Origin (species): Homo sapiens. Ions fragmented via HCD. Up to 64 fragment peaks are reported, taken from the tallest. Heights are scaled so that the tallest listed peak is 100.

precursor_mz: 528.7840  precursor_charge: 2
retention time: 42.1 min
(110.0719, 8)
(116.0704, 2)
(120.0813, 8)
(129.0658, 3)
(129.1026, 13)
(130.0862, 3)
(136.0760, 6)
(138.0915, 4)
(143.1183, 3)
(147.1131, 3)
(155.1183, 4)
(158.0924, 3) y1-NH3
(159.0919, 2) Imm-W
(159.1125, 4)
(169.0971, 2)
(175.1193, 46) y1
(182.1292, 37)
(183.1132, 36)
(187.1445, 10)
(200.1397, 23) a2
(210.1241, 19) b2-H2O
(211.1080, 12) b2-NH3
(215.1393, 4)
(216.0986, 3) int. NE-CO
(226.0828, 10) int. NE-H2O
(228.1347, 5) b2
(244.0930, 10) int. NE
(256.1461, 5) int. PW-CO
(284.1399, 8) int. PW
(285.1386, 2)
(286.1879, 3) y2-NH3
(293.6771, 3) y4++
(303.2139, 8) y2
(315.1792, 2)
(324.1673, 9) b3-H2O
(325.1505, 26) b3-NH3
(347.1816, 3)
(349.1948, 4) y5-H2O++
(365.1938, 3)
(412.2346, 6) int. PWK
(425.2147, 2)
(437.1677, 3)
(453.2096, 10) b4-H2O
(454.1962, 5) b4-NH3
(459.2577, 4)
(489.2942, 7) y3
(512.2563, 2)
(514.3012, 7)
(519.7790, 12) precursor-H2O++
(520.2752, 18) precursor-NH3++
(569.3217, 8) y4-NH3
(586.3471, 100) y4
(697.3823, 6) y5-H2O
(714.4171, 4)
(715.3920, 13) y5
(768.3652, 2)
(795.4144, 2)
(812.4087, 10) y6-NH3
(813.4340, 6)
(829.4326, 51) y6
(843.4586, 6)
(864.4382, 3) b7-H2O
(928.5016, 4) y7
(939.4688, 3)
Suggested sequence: QVNEPWKR, very high
PTMs: none
Explained intensity: 69%
Backbone bonds with an ion: 7 of 7
Source protein: Methionine--tRNA ligase, cytoplasmic (MARS1, P56192)
Position in protein: 720-727
Protein's organism: Homo sapiens
Precursor neutral mass: 1055.553 Da
Order taken from the database: none